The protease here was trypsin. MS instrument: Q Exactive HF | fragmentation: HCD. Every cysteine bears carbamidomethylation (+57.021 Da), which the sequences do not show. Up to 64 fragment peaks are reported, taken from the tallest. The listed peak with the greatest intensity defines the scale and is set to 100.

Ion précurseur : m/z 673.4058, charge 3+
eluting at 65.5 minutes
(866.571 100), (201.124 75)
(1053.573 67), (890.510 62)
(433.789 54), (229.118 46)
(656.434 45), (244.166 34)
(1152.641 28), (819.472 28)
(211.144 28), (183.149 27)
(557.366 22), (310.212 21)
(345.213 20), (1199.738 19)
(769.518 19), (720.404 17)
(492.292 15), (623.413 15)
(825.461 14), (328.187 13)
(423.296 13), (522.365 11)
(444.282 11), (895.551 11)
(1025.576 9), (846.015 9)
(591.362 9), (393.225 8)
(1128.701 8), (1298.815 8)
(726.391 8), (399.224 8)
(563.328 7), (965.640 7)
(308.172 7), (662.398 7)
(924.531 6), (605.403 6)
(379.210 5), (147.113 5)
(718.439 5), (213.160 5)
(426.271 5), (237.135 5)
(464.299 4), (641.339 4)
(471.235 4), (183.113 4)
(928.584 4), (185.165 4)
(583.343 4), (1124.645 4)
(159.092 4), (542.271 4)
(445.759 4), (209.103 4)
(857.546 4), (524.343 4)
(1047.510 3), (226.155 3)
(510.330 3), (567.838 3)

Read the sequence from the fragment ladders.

Neutral precursor mass: 2017.196 Da, from m/z 673.4058 at charge 3+.

The y series is read from the C-terminus and starts from water plus a proton (19.018):
y1 147.113: +128.095 = K
y2 244.166: +97.053 = P
y3 345.213: +101.047 = T
y4 444.282: +99.069 = V
y5 557.366: +113.084 = L/I
y6 656.434: +99.068 = V
y7 769.518: +113.084 = L/I
y8 866.571: +97.053 = P
y9 965.640: +99.069 = V
y10 1128.701: +163.061 = Y
y11 1199.738: +71.037 = A
y12 1298.815: +99.077 = V
The last y ion falls 719.39 short of MH+, which corresponds to a gap that this step does not resolve

Reading the b ions from the N-terminus, with a proton (1.007) as the start:
b2 229.118: +228.111 = a gap that could be D + L/I, or E + V, or M + P
b3 328.187: +99.069 = V
b4 399.224: +71.037 = A
b6 583.343: +184.119 = a gap that could be A + L/I
b7 720.404: +137.061 = H
b8 819.472: +99.068 = V
b9 890.510: +71.038 = A
b10 1053.573: +163.063 = Y
b11 1152.641: +99.068 = V

Reading, N- to C-terminus: (228.111 Da)VA(184.119 Da)HVAYVPLVLVTPK (unresolved stretches are given as masses). L = Leu or Ile.

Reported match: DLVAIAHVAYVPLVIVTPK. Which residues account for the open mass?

The gap of 228.111 is DL, calculated 228.111.
The gap of 184.119 is IA, calculated 184.121.
The peptide's calculated mass is 2017.198 Da.

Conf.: 99%
Identified fragments:
- y8, 866.571
- a2, 201.124
- b10, 1053.573
- b9, 890.510
- y8²⁺, 433.789
- b2, 229.118
- y6, 656.434
- y2, 244.166
- b11, 1152.641
- b8, 819.472
- int PL, 211.144
- int PL-CO, 183.149
- y5, 557.366
- int VPL, 310.212
- y3, 345.213
- y11, 1199.738
- y7, 769.518
- b7, 720.404
- int PLVIVT, 623.413
- b3, 328.187
- int PLVI, 423.296
- int PLVIV, 522.365
- y4, 444.282
- y17²⁺, 895.551
- a10, 1025.576
- y16²⁺, 846.015
- int AIAH, 393.225
- y10, 1128.701
- y12, 1298.815
- b4, 399.224
- y9, 965.640
- int AHV, 308.172
- int AHVA, 379.210
- y1, 147.113
- y13²⁺, 718.439
- int LV, 213.160
- y4-H2O, 426.271
- int HV, 237.135
- int HVAY, 471.235
- int LV-CO, 185.165
- b6, 583.343
- a11, 1124.645
- b9²⁺, 445.759
- int AH, 209.103
- y2-H2O, 226.155